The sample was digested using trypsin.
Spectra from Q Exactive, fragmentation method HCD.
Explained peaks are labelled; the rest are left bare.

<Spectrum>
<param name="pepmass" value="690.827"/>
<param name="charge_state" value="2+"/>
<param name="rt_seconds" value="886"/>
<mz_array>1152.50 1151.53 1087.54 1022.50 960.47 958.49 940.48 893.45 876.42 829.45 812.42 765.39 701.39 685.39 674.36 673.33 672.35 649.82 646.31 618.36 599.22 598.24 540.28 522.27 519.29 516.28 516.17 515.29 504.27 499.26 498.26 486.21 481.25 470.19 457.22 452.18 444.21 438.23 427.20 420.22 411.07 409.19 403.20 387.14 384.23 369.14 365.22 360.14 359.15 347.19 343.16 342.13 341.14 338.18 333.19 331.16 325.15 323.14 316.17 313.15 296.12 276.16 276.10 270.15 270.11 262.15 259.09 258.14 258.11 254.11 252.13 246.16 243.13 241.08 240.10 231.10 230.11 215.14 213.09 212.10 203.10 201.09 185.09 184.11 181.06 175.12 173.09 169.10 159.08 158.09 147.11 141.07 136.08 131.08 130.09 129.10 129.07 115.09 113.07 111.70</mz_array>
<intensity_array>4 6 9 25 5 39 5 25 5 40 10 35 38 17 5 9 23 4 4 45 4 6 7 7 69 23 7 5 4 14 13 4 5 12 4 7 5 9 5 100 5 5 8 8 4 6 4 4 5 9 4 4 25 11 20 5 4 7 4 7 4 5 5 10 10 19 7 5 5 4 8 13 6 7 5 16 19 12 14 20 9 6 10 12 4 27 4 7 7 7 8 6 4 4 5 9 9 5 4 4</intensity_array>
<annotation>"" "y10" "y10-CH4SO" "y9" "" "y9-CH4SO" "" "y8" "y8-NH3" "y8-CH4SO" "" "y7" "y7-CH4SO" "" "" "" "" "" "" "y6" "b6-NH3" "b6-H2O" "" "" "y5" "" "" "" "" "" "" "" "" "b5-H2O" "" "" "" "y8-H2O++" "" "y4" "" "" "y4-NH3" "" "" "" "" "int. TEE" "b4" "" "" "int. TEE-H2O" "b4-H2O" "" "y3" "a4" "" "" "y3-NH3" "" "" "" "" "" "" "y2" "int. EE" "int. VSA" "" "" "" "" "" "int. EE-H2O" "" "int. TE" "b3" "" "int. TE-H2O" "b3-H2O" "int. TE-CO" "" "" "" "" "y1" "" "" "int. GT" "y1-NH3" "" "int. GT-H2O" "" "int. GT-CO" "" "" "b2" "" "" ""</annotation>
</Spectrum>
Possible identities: {"AGTEEQM[Oxidation]VVSASR": "99%"}
Modifications: oxidation on M7
Share of listed intensity explained: 62%
Bonds covered: 11 of 12